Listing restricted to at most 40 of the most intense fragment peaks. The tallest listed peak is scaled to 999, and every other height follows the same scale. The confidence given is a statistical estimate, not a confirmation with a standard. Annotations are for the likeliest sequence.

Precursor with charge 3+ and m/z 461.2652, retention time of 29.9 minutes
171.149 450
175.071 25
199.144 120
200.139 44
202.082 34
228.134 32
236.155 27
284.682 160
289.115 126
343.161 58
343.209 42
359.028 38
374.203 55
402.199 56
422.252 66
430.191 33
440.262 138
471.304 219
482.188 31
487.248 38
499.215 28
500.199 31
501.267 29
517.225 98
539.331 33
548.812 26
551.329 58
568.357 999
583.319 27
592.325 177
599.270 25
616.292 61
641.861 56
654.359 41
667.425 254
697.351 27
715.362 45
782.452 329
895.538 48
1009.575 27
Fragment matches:
471.304	y(4)
236.155	y(4)^2
568.357	y(5)
284.682	y(5)^2
667.425	y(6)
782.452	y(7)
895.538	y(8)
1009.575	y(9)
548.812	y(10)^2
592.325	y(11)^2
641.861	y(12)^2
199.144	b(2)
487.248	b(5)
715.362	b(7)
551.329	y(5)-NH3
697.351	b(7)-H2O
171.149	a(2)
175.071	internal SS
200.139	internal NI-CO
202.082	internal SN
228.134	internal NI
289.115	internal SSN
343.161	internal NID
402.199	internal SSNI
422.252	internal PPAR
430.191	internal SNID
Plausible peptides:
#1 VVSSNIDVPPARK (99%)
Elemental formula: C60H104N18O19
Calculated mass: 1380.7725 Da
Taxon: Homo sapiens
Order not shown by the fragments: P10-K13

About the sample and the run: This one is from Homo sapiens. Proteolytic enzyme: trypsin. Fragmentation mode: HCD.